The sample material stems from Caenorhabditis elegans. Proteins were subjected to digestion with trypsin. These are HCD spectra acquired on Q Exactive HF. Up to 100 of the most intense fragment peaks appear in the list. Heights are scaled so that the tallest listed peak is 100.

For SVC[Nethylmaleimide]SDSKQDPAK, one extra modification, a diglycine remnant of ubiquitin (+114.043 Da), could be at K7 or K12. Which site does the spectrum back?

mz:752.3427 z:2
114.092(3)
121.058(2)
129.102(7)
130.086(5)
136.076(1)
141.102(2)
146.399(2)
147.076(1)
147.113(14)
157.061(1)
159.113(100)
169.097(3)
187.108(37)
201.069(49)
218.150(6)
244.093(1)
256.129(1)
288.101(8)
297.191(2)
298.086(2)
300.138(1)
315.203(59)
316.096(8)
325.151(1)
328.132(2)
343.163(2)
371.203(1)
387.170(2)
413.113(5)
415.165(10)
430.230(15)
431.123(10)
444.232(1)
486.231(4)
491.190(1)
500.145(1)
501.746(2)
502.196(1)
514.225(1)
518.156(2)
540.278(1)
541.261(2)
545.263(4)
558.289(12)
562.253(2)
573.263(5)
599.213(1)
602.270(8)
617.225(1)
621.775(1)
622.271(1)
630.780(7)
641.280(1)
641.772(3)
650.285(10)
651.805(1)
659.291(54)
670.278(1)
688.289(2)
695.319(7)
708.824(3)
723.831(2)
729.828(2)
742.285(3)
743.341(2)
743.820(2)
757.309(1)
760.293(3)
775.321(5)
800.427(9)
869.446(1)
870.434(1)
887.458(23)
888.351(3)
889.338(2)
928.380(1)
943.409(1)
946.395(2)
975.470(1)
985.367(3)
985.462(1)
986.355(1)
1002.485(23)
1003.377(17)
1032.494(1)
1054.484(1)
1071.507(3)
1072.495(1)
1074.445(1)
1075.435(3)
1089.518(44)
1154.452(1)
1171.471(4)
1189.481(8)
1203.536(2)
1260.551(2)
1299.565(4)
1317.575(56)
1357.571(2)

ion(s): y1 at 147.113, y3 at 315.203 and y4 at 430.230 | fits: K7 | does not fit: K12. Result: site K7, SVC[Nethylmaleimide]SDSK[GG]QDPAK.

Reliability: 0.99
Matched peaks: 159.113 [a2], 315.203 [y3], 1317.575 [y10], 659.291 [y10++], 1089.518 [y9], 187.108 [b2], 1002.485 [y8], 887.458 [y7], 430.230 [y4], 147.113 [y1], 558.289 [y5], 431.123 [int C[Nethylmaleimide]SD], 650.285 [y10-H2O++], 415.165 [b3], 800.427 [y6], 316.096 [int C[Nethylmaleimide]S], 288.101 [int C[Nethylmaleimide]S-CO], 1189.481 [b9], 129.102 [y1-H2O], 218.150 [y2], 573.263 [int DSK[GG]Q], 130.086 [y1-NH3], 413.113 [int C[Nethylmaleimide]SD-H2O], 1299.565 [y10-H2O], 1171.471 [b9-H2O], 545.263 [y9++], 486.231 [int K[GG]QD], 169.097 [b2-H2O], 708.824 [y11++], 1071.507 [y9-H2O], 541.261 [y5-NH3], 743.341 [precursor-H2O++], 501.746 [y8++], 946.395 [b7], 387.170 [a3], 328.132 [int VC[Nethylmaleimide]], 297.191 [y3-H2O], 518.156 [int C[Nethylmaleimide]SDS], 1357.571 [b11], 743.820 [precursor-NH3++], 298.086 [int C[Nethylmaleimide]S-H2O], 540.278 [y5-H2O], 617.225 [b5], 1072.495 [y9-NH3], 1074.445 [b8], 928.380 [b7-H2O], 444.232 [y7++], 670.278 [b11-H2O++], 300.138 [int VC[Nethylmaleimide]-CO], 371.203 [int K[GG]Q], 599.213 [b5-H2O], 985.462 [y8-NH3], 502.196 [b4], 244.093 [int QD], 869.446 [y7-H2O], 870.434 [y7-NH3]